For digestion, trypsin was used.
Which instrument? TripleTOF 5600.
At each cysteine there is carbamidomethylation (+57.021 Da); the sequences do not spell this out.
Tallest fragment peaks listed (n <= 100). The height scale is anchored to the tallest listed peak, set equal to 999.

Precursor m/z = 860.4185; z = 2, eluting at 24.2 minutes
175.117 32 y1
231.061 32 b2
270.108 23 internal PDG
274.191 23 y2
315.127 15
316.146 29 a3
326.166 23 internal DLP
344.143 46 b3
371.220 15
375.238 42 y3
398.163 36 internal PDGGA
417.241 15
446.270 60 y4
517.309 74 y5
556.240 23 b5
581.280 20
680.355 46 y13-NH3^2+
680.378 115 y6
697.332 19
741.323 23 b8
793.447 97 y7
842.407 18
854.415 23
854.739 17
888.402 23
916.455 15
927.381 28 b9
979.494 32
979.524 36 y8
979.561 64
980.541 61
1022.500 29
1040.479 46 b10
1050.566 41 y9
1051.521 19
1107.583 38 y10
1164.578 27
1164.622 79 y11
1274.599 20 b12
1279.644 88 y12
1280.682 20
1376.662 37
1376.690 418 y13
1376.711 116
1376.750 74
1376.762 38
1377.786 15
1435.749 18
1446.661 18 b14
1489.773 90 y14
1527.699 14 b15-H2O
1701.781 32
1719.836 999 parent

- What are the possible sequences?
  1. DDLPDGGAWLYAATVR 99%

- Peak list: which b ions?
  b2, b3, b5, b8, b9, b10, b12 and b14.

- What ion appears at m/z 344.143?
  The peak at m/z 344.143 is b3: the first 3 residues (DDL), charge 1+.